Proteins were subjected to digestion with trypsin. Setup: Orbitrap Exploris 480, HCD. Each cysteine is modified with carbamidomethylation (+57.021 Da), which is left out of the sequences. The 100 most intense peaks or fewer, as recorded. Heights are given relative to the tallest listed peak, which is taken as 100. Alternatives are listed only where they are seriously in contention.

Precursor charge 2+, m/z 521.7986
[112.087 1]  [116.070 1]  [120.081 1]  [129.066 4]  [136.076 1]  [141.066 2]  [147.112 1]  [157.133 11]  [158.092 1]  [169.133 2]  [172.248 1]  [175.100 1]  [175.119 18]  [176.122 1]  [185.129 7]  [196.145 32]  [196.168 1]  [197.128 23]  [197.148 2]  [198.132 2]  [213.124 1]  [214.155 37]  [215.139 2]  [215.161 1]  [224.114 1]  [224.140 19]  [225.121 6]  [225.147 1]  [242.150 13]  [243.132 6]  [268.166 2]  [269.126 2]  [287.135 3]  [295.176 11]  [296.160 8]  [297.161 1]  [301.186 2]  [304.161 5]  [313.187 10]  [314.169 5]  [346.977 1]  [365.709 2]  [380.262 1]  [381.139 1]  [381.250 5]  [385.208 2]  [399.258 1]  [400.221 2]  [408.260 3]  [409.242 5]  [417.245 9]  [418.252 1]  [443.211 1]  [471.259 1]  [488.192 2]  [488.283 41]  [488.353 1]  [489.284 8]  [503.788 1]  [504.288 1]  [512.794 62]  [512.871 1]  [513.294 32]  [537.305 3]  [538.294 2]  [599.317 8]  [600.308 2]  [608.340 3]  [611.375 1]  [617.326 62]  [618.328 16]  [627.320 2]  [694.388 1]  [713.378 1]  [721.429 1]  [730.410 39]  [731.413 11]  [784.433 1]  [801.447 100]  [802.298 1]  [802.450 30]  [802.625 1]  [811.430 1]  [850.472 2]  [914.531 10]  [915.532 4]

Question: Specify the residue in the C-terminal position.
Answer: Arginine, symbol R.

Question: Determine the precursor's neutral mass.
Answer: Applying (m/z − 1.00728) × 2 yields 1041.583 Da.

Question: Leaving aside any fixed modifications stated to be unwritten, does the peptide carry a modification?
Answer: Negative.

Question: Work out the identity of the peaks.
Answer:
y1: 175.119
y2: 304.161
y3: 417.245
y4: 488.283
y5: 617.326
y6: 730.410
y6++: 365.709
y7: 801.447
y8: 914.531
b2: 242.150
b3: 313.187
y1-NH3: 158.092
y2-NH3: 287.135
y3-NH3: 400.221
y4-NH3: 471.259
y5-H2O: 599.317
y6-NH3: 713.378
b2-H2O: 224.140
b2-NH3: 225.121
b3-H2O: 295.176
b3-NH3: 296.160
b4-H2O: 408.260
b4-NH3: 409.242
b5-H2O: 537.305
b6-H2O: 608.340
b7-H2O: 721.429
b8-H2O: 850.472
a2: 214.155
p-H2O++: 512.794
int LA-CO: 157.133
int LA: 185.129
int LE-CO: 215.139
int LE: 243.132
int ALE: 314.169
int ALEA: 385.208
int EALE: 443.211
imm R-NH3: 112.087
y1 isotope: 176.122
a2 isotope: 215.161
b3-NH3 isotope: 297.161
y3 isotope: 418.252
y4 isotope: 489.284
p-H2O++ isotope: 513.294
y5 isotope: 618.328
y6 isotope: 731.413
y7 isotope: 802.450
y8 isotope: 915.532

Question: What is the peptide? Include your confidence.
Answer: QLALEALER - firm